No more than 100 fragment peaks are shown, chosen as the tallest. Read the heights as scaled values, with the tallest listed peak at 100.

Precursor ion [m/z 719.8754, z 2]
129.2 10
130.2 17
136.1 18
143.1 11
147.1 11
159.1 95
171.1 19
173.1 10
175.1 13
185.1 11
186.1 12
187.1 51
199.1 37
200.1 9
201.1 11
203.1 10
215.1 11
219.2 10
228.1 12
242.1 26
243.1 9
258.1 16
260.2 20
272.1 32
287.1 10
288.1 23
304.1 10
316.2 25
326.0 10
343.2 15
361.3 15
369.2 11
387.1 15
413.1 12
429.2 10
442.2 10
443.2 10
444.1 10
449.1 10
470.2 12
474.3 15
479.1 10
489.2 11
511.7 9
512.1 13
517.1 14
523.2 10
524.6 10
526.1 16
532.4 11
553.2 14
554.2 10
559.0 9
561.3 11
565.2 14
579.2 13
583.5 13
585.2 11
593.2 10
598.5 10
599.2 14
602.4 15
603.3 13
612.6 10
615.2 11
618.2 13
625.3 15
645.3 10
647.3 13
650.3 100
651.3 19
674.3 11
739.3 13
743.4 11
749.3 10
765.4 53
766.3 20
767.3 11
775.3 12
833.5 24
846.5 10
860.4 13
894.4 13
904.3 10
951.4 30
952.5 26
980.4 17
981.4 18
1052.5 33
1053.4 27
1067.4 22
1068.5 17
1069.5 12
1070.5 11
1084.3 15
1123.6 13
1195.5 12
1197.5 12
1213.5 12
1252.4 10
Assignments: [(136.1, "immonium Y"), (147.1, "y1"), (159.1, "a2"), (187.1, "b2"), (242.1, "y2-H2O"), (260.2, "y2"), (288.1, "a3"), (316.2, "b3"), (343.2, "y3-H2O"), (361.3, "y3"), (369.2, "b4-H2O"), (387.1, "b4"), (470.2, "b5-H2O"), (474.3, "y4"), (602.4, "y5"), (674.3, "b7"), (765.4, "y6"), (766.3, "y6 13C"), (894.4, "y7"), (951.4, "y8"), (1052.5, "y9"), (1053.4, "y9 13C"), (1123.6, "y10")]
ID: SVEATGEYQLTIK
Chance of being right: 0.99
Modifications: none; Calculated mass: 1437.7351 Da; Matched intensity: 34%; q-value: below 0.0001; Protein match: Extracellular solute-binding protein, family 5 (Tery_3355, Q10Z67); Neutral mass: 1437.736 Da

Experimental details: Organism: Trichodesmium erythraeum IMS101. Sample conditions: strain: IMS101. Protease used: trypsin. The peptides were measured on Orbitrap Fusion. Fragment tolerance: 0.5 m/z.